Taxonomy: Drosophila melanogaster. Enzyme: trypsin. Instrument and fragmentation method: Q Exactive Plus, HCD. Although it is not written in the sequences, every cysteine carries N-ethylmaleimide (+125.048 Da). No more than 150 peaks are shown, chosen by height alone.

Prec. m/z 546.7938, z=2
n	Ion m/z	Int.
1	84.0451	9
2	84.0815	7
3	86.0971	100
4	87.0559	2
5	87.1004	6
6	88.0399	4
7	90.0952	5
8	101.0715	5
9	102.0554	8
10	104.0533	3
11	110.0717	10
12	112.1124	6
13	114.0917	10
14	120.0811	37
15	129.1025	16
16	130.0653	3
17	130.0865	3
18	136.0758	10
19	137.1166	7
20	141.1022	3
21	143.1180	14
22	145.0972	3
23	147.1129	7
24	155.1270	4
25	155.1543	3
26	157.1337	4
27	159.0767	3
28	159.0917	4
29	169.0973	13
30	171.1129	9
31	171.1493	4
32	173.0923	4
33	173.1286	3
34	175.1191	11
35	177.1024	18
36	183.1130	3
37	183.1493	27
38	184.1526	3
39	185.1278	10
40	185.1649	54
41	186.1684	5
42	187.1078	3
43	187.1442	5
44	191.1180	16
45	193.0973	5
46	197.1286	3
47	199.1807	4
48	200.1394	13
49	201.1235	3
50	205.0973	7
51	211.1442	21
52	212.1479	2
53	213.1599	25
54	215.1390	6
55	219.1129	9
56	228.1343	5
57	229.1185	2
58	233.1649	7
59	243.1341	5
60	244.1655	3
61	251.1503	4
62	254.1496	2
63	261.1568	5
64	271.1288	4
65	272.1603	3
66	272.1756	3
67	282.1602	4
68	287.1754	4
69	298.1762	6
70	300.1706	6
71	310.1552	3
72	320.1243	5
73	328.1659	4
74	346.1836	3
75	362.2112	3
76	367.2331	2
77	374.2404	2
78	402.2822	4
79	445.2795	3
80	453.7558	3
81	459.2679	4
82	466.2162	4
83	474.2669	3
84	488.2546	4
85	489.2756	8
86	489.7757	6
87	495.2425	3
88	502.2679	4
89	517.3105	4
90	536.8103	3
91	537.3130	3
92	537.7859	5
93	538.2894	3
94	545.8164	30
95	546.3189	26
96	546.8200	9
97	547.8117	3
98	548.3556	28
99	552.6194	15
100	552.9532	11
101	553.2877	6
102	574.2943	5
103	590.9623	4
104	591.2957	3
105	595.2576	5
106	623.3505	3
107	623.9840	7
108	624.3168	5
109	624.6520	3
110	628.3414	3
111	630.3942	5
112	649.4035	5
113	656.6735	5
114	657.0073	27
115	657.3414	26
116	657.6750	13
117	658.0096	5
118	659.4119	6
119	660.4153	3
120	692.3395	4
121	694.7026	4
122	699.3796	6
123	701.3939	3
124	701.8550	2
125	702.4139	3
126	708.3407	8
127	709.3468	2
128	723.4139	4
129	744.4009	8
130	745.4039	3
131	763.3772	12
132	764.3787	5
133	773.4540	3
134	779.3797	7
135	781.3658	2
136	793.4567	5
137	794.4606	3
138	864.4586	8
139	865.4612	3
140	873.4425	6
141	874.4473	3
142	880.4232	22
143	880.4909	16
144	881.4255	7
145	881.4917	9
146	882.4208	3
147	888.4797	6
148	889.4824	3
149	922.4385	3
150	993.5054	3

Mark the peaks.
86.0971  immonium L/I
185.1649  a(2)
213.1599  b(2)
880.4232  y(8)
129.1025  y(1)-H2O
84.0451  immonium E-H2O
102.0554  immonium E
708.3407  y(6)
147.1129  y(1)
881.4255  y(8) isotope
84.0815  immonium K-NH3
779.3797  y(7)
87.1004  immonium L/I isotope
537.7859  parent-H2O++
186.1684  a(2) isotope
595.2576  y(5)
488.2546  y(9)-H2O++
466.2162  y(4)
130.0865  y(1)-NH3
993.5054  y(9)
538.2894  parent-H2O++ isotope
104.0533  immonium M
882.4208  y(8) 2nd isotope
367.2331  b(4)-H2O
709.3468  y(6) isotope

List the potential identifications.
VLTAIEMGMK
Match confidence: secure
Alternatives: -

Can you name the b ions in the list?
b2.